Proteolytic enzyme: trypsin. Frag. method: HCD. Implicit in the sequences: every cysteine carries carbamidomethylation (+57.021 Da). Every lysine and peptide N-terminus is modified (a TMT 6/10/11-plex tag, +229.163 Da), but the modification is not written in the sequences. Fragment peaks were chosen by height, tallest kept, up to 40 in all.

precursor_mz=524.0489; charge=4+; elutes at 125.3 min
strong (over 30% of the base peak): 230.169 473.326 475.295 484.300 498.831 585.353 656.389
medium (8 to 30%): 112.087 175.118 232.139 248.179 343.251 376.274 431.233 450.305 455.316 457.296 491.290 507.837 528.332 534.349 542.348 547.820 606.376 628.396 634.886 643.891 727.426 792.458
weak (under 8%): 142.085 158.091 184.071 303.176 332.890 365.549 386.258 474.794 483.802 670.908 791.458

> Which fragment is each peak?
376.274 y1 | 473.326 y2 | 547.820 y5++ | 365.549 y5+++ | 343.251 b1 | 457.296 b3 | 528.332 b4 | 585.353 b5 | 656.389 b6 | 727.426 b7 | 455.316 y2-H2O | 542.348 y3-H3PO4 | 450.305 y4-H3PO4++ | 498.831 y5-H3PO4++ | 534.349 y6-H3PO4++ | 606.376 y8-H3PO4++ | 634.886 y9-H3PO4++ | 628.396 a6 | 230.169 tag ion

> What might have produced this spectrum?
IGGAGAAGGSAPKS(+79.97)PK [very strong]

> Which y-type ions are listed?
y1, y2 and y5.

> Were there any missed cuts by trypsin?
The enzyme failed to cut after K13, giving a count of 1.

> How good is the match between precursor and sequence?
Since the calculated m/z is 524.0485, the error works out to +0.7 ppm.

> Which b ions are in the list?
b1, b3, b4, b5, b6 and b7.